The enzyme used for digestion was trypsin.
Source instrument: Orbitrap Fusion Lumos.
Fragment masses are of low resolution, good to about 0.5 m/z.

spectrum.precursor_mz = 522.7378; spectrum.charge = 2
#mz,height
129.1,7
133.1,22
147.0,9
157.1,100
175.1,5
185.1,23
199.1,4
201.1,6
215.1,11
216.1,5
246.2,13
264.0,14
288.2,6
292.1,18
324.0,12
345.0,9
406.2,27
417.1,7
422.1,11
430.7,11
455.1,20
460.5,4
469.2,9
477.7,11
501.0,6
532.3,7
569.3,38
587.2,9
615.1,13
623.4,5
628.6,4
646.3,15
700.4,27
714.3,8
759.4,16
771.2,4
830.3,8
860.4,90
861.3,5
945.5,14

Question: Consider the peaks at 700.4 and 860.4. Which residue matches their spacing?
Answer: The gap is 160.0, which matches cysteine (C) with carbamidomethylation, residue mass 160.0.

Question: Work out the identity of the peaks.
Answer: y1-18 129.1; y1 147.0; a2 157.1; b2 185.1; y2 246.2; b3 345.0; y3 406.2; y6^2 430.7; y4 569.3; y5 700.4; a6 771.2; y6 860.4; y6 13C 861.3

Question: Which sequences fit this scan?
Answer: AIC(cam)MYC(cam)VK (confident, 99%)

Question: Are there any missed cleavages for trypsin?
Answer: It has none.

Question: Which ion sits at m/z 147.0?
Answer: Peak at m/z 147.0, assigned y1: the last residue (K), charge 1+.